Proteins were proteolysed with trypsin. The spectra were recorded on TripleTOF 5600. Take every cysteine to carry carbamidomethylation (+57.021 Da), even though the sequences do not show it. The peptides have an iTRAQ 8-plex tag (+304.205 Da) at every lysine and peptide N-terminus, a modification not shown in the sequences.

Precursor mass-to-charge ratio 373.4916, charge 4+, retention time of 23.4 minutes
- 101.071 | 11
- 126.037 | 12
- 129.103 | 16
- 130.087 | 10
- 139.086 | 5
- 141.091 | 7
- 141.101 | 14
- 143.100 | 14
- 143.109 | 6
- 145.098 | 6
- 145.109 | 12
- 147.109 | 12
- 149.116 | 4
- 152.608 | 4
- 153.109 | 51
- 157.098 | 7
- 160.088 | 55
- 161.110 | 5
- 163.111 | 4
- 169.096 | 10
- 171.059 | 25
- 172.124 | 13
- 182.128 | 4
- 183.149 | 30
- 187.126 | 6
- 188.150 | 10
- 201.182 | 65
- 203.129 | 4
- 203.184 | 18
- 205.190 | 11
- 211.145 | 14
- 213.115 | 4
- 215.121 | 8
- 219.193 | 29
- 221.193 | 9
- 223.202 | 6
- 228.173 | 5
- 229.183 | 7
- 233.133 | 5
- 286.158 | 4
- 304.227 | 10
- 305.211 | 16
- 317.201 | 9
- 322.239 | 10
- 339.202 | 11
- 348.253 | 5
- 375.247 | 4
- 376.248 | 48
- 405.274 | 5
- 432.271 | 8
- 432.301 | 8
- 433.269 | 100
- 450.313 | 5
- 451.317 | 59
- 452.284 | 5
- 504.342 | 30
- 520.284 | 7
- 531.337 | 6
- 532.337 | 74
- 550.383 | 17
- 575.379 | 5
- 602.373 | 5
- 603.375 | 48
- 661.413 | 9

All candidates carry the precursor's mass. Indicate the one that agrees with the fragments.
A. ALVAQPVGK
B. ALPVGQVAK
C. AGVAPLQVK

C; AGVAPLQVK.

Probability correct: 99%
Interpreted peaks:
101.071,Q immonium
305.211,whole tag
339.202,internal-PLQ
348.253,a1
376.248,b1
405.274,a2
433.269,b2
451.317,y1
504.342,a3
532.337,b3
550.383,y2
575.379,a4
603.375,b4
661.413,y3-NH3